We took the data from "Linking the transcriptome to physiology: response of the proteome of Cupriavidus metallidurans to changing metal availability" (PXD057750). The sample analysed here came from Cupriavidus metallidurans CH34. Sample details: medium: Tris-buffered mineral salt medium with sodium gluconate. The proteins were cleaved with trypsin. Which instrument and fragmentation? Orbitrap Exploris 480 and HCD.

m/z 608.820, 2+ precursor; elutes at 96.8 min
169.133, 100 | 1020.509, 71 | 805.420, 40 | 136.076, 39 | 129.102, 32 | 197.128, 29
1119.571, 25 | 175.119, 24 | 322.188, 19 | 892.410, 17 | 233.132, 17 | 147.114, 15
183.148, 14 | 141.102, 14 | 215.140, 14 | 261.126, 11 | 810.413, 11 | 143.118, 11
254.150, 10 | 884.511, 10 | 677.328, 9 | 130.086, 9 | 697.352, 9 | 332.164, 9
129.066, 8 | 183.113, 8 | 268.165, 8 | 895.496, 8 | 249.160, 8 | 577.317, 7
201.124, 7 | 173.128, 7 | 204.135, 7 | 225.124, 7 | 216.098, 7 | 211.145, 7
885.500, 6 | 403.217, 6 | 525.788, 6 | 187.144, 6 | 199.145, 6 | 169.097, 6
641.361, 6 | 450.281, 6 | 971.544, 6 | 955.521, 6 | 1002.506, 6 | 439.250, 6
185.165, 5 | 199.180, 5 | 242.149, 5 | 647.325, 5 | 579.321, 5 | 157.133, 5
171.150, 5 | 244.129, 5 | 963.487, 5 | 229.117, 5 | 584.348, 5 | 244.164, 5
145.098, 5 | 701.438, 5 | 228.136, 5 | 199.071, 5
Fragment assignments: y1 +K = 147.114 | y3 +FR = 450.281 | y4 +E = 579.321 | y6 +PE = 805.420 | y6 2+ = 403.217 | y8 +GT = 963.487 | y9 +G = 1020.509 | y10 +V = 1119.571 | b2 +PV = 197.128 | b3 +G = 254.150 | y1-H2O = 129.102 | y1-NH3 = 130.086 | y9-H2O = 1002.506 | a2 = 169.133 | int. GGT = 216.098
Putative peptide: PVGGTPEEFRK (99%)
PTMs: none
Chemical formula: C54H85N15O17
Matched intensity: 45%
Bond coverage: 7 of 10
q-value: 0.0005
Source protein: Extra-cytoplasmic Solute Receptor (bug, Q1LGY3)
Taxon: Cupriavidus metallidurans
Measured neutral mass: 1215.625 Da
Specificity: one end was not made by the enzyme
Stretches of unproven order: G4-T5, P6-E7, F9-R10